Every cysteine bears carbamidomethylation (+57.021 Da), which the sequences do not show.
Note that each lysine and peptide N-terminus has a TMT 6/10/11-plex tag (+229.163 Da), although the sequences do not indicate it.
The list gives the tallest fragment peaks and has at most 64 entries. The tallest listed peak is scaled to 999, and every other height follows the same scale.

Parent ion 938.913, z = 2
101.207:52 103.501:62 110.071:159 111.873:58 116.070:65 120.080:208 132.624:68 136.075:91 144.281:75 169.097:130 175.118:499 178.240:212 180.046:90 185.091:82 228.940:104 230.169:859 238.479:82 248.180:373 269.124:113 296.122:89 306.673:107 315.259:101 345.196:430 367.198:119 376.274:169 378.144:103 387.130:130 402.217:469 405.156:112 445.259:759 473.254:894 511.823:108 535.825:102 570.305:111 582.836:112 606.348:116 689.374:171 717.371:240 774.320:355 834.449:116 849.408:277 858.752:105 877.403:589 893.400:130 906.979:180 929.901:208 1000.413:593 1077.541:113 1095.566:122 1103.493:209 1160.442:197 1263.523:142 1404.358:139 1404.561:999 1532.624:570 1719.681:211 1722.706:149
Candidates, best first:
  DGAPFCPECYFER (confidence 0.99)
Formula: C80[13C]4H118N19[15N]O25S2
Calculated mass: 1875.8123 Da
Organism: Felis catus
Residues whose order the peaks leave open: P7-E8, Y10-E12
Interpreted peaks: 175.118 y1, 774.320 y5, 1000.413 y7, 1160.442 y8, 1404.561 y10, 1532.624 y12, 345.196 b1, 402.217 b2, 473.254 b3, 570.305 b4, 717.371 b5, 877.403 b6, 1103.493 b8, 1263.523 b9, 445.259 a3, 689.374 a5, 849.408 a6, 929.901 parent-H2O++, 169.097 AP internal, 387.130 CPE internal, 405.156 PFC internal, 120.080 immonium F, 136.075 immonium Y, 230.169 whole tag

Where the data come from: The sample was prepared from Felis catus. Sample details: material: kidney cortex. Peptides were generated by digestion with trypsin. Note that the instrument was Orbitrap Fusion Lumos.